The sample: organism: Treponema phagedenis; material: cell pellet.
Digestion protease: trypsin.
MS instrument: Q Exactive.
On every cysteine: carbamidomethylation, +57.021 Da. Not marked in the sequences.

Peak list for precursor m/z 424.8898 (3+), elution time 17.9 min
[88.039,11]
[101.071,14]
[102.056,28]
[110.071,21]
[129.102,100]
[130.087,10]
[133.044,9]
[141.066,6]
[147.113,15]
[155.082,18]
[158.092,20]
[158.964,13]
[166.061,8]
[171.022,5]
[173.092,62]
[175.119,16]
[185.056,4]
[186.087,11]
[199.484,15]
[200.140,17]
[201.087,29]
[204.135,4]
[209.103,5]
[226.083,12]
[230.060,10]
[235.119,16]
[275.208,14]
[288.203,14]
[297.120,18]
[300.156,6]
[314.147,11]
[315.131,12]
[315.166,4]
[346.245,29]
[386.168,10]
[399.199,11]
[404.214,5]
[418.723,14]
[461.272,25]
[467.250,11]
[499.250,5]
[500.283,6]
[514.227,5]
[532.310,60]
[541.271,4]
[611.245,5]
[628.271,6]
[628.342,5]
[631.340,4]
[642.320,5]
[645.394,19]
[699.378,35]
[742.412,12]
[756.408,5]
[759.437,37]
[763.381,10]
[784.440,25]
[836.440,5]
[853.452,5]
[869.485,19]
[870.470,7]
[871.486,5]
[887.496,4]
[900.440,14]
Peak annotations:
147.113: y1 +K
275.208: y2 +K
346.245: y3 +A
461.272: y4 +D
532.310: y5 +A
645.394: y6 +L
759.437: y7 +N
887.496: y8 +Q
201.087: b2 +AE
315.131: b3 +N
386.168: b4 +A
514.227: b5 +Q
628.271: b6 +N
129.102: y1-H2O
130.087: y1-NH3
742.412: y7-NH3
869.485: y8-H2O
870.470: y8-NH3
297.120: b3-H2O
611.245: b6-NH3
173.092: a2
158.092: int NA-CO
186.087: int NA
200.140: int AK
300.156: int LAD
314.147: int NAQ
315.166: int DAK
88.039: imm(D)
101.071: imm(Q)
102.056: imm(E)
Interpretation: AENAQNLADAKK (confidence 99%)
Modified residues: none
Molecular formula: C52H89N17O20
Monoisotopic mass: 1271.6470 Da
Mass error: +0.5 ppm
Matched intensity: 64%
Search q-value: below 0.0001
Protein match: Uncharacterized protein (FUT82_04485, A0A0B7GW31)
Protein positions: 166-177
Residues the ladder does not order: A1-E2